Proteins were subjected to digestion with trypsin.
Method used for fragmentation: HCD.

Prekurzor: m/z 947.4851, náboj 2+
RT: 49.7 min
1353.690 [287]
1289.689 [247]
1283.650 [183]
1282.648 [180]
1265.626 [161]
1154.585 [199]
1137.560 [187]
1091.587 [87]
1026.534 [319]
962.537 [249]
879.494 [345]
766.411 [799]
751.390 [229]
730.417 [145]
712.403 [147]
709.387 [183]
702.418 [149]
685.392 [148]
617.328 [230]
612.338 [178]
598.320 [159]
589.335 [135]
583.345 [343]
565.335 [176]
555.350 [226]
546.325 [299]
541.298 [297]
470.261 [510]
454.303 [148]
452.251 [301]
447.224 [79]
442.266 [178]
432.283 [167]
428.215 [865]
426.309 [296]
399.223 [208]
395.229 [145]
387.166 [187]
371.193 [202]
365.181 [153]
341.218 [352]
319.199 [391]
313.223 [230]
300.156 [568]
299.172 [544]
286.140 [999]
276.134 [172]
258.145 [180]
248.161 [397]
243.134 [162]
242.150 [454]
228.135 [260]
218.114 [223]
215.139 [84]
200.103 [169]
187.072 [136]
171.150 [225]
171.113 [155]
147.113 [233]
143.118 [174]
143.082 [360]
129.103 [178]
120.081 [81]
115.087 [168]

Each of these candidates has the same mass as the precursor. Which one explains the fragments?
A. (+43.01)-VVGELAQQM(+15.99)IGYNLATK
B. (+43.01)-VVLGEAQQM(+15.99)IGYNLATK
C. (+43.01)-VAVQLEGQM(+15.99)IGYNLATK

Option A: (+43.01)-VVGELAQQM(+15.99)IGYNLATK.

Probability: 90%
Fragment matches:
* 147.113 = y1
* 248.161 = y2
* 319.199 = y3
* 432.283 = y4
* 546.325 = y5
* 709.387 = y6
* 766.411 = y7
* 879.494 = y8
* 1026.534 = y9
* 1154.585 = y10
* 1282.648 = y11
* 1353.690 = y12
* 143.082 = b1
* 242.150 = b2
* 299.172 = b3
* 428.215 = b4
* 541.298 = b5
* 612.338 = b6
* 129.103 = y1-18
* 962.537 = y9-64
* 1137.560 = y10-17
* 1265.626 = y11-17
* 1289.689 = y12-64
* 115.087 = a1
* 143.118 = int IG-28
* 171.113 = int IG
* 187.072 = int GE
* 200.103 = int AQ
* 215.139 = int EL-28
* 228.135 = int NL
* 243.134 = int EL
* 286.140 = int VGE
* 300.156 = int GEL
* 371.193 = int GELA
* 399.223 = int VGEL
* 1283.650 = y11+i